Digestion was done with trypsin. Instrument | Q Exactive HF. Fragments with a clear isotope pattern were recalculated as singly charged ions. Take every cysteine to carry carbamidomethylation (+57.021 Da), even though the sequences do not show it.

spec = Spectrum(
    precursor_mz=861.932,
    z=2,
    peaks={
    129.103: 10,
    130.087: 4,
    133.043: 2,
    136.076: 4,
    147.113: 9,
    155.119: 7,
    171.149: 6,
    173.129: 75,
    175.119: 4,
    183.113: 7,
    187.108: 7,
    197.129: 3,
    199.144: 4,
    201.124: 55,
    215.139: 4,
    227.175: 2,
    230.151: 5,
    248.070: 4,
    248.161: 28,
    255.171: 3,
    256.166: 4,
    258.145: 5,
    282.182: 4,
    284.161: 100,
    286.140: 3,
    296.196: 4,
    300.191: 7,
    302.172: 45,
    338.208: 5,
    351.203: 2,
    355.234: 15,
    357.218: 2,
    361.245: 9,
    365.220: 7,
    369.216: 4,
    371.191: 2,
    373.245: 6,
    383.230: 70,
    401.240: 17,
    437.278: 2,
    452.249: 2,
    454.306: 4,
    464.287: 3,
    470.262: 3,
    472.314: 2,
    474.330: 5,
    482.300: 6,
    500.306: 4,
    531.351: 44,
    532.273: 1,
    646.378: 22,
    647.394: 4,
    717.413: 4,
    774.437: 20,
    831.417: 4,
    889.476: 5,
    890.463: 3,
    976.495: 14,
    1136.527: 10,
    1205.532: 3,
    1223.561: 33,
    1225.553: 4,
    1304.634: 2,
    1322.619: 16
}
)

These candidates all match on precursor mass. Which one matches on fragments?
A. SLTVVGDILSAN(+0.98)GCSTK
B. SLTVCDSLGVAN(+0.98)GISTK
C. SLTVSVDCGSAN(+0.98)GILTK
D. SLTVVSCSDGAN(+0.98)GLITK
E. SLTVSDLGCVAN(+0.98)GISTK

It is D, SLTVVSCSDGAN(+0.98)GLITK.

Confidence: firm
Assigned peaks:
| m/z | ion |
|---|---|
| 147.113 | y1 |
| 248.161 | y2 |
| 361.245 | y3 |
| 474.330 | y4 |
| 531.351 | y5 |
| 646.378 | y6 |
| 717.413 | y7 |
| 774.437 | y8 |
| 976.495 | y10 |
| 1136.527 | y11 |
| 1223.561 | y12 |
| 1322.619 | y13 |
| 201.124 | b2 |
| 302.172 | b3 |
| 401.240 | b4 |
| 500.306 | b5 |
| 129.103 | y1-H2O |
| 130.087 | y1-NH3 |
| 230.151 | y2-H2O |
| 183.113 | b2-H2O |
| 284.161 | b3-H2O |
| 383.230 | b4-H2O |
| 482.300 | b5-H2O |
| 173.129 | a2 |
| 373.245 | a4 |
| 472.314 | a5 |
| 171.149 | internal VV-CO |
| 187.108 | internal VS |
| 197.129 | internal LT-H2O |
| 199.144 | internal VV |
| 215.139 | internal LT |
| 227.175 | internal LI |
| 248.070 | internal SC |
| 282.182 | internal TVV-H2O |
| 286.140 | internal N(+0.98)GL |
| 300.191 | internal TVV |
| 133.043 | C(cam) immonium |